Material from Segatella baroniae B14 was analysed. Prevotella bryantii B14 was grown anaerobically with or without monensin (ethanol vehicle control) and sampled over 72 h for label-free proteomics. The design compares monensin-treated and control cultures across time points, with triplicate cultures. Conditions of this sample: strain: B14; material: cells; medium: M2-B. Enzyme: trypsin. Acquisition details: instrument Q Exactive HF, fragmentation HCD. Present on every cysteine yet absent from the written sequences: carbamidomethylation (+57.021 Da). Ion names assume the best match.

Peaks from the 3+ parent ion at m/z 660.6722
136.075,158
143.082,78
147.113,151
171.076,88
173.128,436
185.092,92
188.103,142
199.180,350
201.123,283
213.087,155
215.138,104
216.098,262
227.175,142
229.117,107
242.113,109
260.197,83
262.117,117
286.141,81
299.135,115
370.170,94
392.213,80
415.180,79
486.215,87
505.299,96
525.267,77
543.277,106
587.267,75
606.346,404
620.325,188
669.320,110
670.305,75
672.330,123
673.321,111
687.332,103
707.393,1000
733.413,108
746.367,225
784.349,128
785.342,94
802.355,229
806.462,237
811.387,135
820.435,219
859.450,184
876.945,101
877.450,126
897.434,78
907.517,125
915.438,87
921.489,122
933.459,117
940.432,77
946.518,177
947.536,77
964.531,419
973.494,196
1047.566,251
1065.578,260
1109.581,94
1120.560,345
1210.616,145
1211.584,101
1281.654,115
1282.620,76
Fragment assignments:
147.113 y1
260.197 y2
606.346 y6
707.393 y7
806.462 y8
907.517 y9
964.531 y10
1065.578 y11
216.098 b2
687.332 b7
802.355 b8
915.438 b9
946.518 y10-18
1047.566 y11-18
299.135 b3-18
370.170 b4-18
669.320 b7-18
670.305 b7-17
784.349 b8-18
897.434 b9-18
188.103 a2
173.128 int. TV-28
201.123 int. TV
215.138 int. IT
229.117 int. LD
286.141 int. GLD
415.180 int. EGLD
Best match: NTTAEGLDITGTVTGSTTIK [secure, 99%]
Calculated monoisotopic mass: 1979.0059 Da
Mass error: -5.6 ppm
Explained intensity: 53%
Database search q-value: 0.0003
From protein: Uncharacterized protein (PBR_0730, D8DT51)
Location: 35-54
Species: Segatella baroniae
Precursor neutral mass: 1978.995 Da
Stretches of unproven order: N1-T2, T3-L7, G15-T18